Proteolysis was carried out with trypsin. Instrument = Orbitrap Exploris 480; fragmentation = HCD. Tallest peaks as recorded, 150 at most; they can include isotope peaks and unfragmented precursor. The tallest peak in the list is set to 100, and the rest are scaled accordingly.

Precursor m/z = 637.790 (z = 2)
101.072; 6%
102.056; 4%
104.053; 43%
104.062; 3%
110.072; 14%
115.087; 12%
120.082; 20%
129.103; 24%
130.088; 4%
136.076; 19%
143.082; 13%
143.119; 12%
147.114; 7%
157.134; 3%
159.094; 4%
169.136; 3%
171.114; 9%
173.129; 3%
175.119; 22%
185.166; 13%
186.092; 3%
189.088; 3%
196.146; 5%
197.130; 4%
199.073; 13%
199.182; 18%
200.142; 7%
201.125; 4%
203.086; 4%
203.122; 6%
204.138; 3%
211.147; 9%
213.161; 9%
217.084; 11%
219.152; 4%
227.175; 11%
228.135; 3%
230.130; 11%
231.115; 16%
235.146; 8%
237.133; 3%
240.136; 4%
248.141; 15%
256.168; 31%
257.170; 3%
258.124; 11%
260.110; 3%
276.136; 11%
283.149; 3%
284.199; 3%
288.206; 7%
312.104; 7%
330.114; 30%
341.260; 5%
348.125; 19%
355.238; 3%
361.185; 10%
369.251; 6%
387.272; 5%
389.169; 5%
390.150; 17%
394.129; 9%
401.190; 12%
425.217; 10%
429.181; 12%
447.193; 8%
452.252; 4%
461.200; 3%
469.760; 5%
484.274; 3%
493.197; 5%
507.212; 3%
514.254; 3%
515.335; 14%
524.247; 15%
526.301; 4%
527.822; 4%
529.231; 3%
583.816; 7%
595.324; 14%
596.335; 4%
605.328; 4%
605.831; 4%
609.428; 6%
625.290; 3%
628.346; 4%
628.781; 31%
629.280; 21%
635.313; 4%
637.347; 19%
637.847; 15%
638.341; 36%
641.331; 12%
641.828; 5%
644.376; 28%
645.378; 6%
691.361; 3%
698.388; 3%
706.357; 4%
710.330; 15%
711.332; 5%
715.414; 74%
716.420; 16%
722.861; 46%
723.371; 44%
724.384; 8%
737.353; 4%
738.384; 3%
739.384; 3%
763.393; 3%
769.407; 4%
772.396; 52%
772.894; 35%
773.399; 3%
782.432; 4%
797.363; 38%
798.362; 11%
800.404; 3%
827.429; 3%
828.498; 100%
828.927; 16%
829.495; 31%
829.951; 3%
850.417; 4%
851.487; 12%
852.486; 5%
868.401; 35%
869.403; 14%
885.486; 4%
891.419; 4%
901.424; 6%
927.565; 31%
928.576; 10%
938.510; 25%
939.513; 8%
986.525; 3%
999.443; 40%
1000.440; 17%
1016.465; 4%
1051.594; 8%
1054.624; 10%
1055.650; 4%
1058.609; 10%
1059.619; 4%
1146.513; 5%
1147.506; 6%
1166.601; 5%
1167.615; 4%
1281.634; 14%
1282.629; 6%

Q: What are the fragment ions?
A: a1 = 101.072; E immonium = 102.056; M immonium = 104.053; F immonium = 120.082; Y immonium = 136.076; W immonium = 159.094; y1 = 175.119; a2 = 248.141; b2-H2O = 258.124; b2 = 276.136; y3 = 361.185; b3-H2O = 389.169; b3-NH3 = 390.150; y4 = 524.247; precursor-H2O++ = 628.781; precursor-H2O++ M+1 = 629.280; y5 = 710.330; y5 M+1 = 711.332; y6 = 797.363; y6 M+1 = 798.362; y7 = 868.401; y7 M+1 = 869.403; y8 = 999.443; y8 M+1 = 1000.440; y9 = 1146.513; y9 M+1 = 1147.506

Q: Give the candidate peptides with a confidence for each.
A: {"QFMASWYGER": 0.99}
Apparently also in the isolation window: ESMVLAEQVLR (2+, m/z 637.85): b2 = 217.084; y2 = 288.206; b3 = 348.125; y3 = 387.272; b4 = 447.193; y4 = 515.335; y5 = 644.376; y6 = 715.414; y7 = 828.498; y8 = 927.565; y9 = 1058.609